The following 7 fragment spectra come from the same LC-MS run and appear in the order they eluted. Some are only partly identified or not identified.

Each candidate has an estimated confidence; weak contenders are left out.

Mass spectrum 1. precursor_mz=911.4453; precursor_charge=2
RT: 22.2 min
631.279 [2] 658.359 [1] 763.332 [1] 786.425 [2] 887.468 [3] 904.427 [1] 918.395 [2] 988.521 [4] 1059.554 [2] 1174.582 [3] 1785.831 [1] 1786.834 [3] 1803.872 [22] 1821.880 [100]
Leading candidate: QFGSDLDATTQQQLNR
Posterior probability: 0.90
Next best: nothing close
Protein match: ATP synthase subunit alpha (atp1, A0A222AK68)
Measured neutral mass: 1820.876 Da
Labelled peaks:
m/z 658.36: y_5
m/z 786.43: y_6
m/z 887.47: y_7
m/z 988.52: y_8
m/z 1059.55: y_9
m/z 1174.58: y_10
m/z 763.33: b_7
m/z 631.28: b_6-17
m/z 918.40: b_9-17
m/z 1821.88: p

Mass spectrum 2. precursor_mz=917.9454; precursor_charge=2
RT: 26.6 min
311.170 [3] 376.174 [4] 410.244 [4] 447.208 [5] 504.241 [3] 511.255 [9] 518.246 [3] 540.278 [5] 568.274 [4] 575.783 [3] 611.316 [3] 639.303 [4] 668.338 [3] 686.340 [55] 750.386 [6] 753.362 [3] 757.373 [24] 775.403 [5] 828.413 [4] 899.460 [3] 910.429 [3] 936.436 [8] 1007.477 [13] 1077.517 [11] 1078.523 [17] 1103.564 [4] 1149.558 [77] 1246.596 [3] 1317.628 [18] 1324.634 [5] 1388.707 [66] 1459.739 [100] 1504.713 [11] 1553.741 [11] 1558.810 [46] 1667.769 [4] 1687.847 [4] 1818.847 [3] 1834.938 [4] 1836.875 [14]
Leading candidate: APAAEAPAADAAAAPAAAVEE
Posterior probability: 0.99
Next best: nothing close
Measured neutral mass: 1833.876 Da
Labelled peaks:
m/z 376.17: y_3
m/z 447.21: y_4
m/z 518.25: y_5
m/z 686.34: y_7
m/z 757.37: y_8
m/z 828.41: y_9
m/z 899.46: y_10
m/z 1324.63: y_15
m/z 311.17: b_4
m/z 511.26: b_6
m/z 750.39: b_9
m/z 936.44: b_11
m/z 1007.48: b_12
m/z 1078.52: b_13
m/z 1149.56: b_14
m/z 1246.60: b_15
m/z 1317.63: b_16
m/z 1388.71: b_17
m/z 1459.74: b_18
m/z 1558.81: b_19
m/z 1687.85: b_20
m/z 668.34: y_7-18
m/z 410.24: internal-PAAAV

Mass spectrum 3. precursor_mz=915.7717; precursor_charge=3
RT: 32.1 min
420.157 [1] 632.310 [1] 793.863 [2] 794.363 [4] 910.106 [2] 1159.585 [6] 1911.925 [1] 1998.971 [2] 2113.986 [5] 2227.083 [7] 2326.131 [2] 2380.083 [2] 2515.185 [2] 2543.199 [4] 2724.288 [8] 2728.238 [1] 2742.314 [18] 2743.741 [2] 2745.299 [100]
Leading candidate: TTGC[+57.0215]VLDSGDGVSHTVPIYEGYALPH
Posterior probability: 0.90
Next best: nothing close
Measured neutral mass: 2744.293 Da
Labelled peaks:
m/z 1159.59: y_10
m/z 1911.93: y_18
m/z 1998.97: y_19
m/z 2113.99: y_20
m/z 2227.08: y_21
m/z 2326.13: y_22
m/z 2543.20: y_24
m/z 420.16: b_4
m/z 632.31: b_6
m/z 793.86: b_16^2
m/z 2380.08: b_23
m/z 2745.30: p

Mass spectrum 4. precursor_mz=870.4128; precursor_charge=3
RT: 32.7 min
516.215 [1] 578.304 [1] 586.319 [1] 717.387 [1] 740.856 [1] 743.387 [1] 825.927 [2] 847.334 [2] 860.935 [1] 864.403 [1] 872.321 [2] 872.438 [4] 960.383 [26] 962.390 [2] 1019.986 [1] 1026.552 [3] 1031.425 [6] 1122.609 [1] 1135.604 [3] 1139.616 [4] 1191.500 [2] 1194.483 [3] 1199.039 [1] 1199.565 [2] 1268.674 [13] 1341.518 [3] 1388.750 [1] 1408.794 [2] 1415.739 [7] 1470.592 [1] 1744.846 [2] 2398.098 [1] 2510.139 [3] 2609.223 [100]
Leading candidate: VIDNEKDVLLEFYAP[+15.9949]WC[+57.0215]GHC[+57.0215]K
Posterior probability: 0.50
Next best: VIDNEKDVLLEFYAPW[+15.9949]C[+57.0215]GHC[+57.0215]K, probability 0.20
Measured neutral mass: 2608.217 Da
Labelled peaks (top candidate):
m/z 847.33: y_6
m/z 960.38: y_7
m/z 1031.43: y_8
m/z 516.22: y_8^2
m/z 1194.48: y_9
m/z 1470.59: y_11
m/z 1019.99: y_16^2
m/z 1199.04: y_19^2
m/z 2510.14: y_20
m/z 1026.55: b_9
m/z 1139.62: b_10
m/z 1268.67: b_11
m/z 1415.74: b_12
m/z 1122.61: b_10-17
m/z 864.40: p-18^3
m/z 2609.22: p

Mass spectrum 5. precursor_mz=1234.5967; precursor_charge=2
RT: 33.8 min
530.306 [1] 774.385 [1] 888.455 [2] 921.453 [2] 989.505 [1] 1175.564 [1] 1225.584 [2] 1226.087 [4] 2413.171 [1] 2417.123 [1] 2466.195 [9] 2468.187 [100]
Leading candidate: EVQAFAQFGSDLDATTQQ[+0.9840]QLNR
Posterior probability: 0.40
Next best: EVQAFAQFGSDLDATTQ[+0.9840]QQLNR, probability 0.40
Protein match: ATP synthase subunit alpha (atp1, A0A222AK68)
Measured neutral mass: 2467.179 Da
Labelled peaks (top candidate):
m/z 530.31: y_4
m/z 888.46: y_7
m/z 989.51: y_8
m/z 1175.56: y_10
m/z 774.39: b_7
m/z 921.45: b_8
m/z 1225.58: p-18^2
m/z 1226.09: p-17^2
m/z 2468.19: p

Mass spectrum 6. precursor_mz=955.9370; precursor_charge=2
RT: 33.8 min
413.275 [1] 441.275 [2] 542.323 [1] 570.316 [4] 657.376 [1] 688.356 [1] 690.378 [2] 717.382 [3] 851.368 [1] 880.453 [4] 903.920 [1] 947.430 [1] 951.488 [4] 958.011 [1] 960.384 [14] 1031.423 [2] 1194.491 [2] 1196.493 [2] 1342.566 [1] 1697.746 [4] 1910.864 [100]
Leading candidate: DVLLEFYAPW[+15.9949]C[+57.0215]GHC[+57.0215]K
Posterior probability: 0.30
Next best: DVLLEFYAPWC[+57.0215]GH[+15.9949]C[+57.0215]K, probability 0.05
Measured neutral mass: 1909.859 Da
Labelled peaks (top candidate):
m/z 960.38: y_7
m/z 1031.42: y_8
m/z 1194.49: y_9
m/z 441.28: b_4
m/z 570.32: b_5
m/z 717.38: b_6
m/z 880.45: b_7
m/z 951.49: b_8
m/z 413.28: a_4
m/z 542.32: a_5
m/z 947.43: p-17^2
m/z 1910.86: p

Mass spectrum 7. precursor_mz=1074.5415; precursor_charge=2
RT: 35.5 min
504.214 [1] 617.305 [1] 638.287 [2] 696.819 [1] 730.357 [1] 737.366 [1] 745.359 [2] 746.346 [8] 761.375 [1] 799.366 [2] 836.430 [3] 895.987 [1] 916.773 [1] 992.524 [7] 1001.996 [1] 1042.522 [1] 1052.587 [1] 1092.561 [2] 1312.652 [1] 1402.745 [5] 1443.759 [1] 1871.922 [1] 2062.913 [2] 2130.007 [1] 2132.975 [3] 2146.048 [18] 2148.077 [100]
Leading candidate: GM[+15.9949]ALN[+0.9840]LEPDVVGVVVFSNDR
Posterior probability: 0.85
Next best: nothing close
Protein match: ATP synthase subunit alpha (atp1, A0A222AK68)
Measured neutral mass: 2147.068 Da
Labelled peaks:
m/z 638.29: y_5
m/z 737.37: y_6
m/z 836.43: y_7
m/z 992.52: y_9
m/z 1402.75: y_13
m/z 504.21: b_5
m/z 617.31: b_6
m/z 746.35: b_7
m/z 1312.65: b_13
m/z 1092.56: b_11-64
m/z 2148.08: p

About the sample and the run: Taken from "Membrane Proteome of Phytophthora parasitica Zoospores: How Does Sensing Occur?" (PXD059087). Material from Phytophthora nicotianae was analysed. Digestion protease: trypsin. The instrument in this experiment was timsTOF Pro.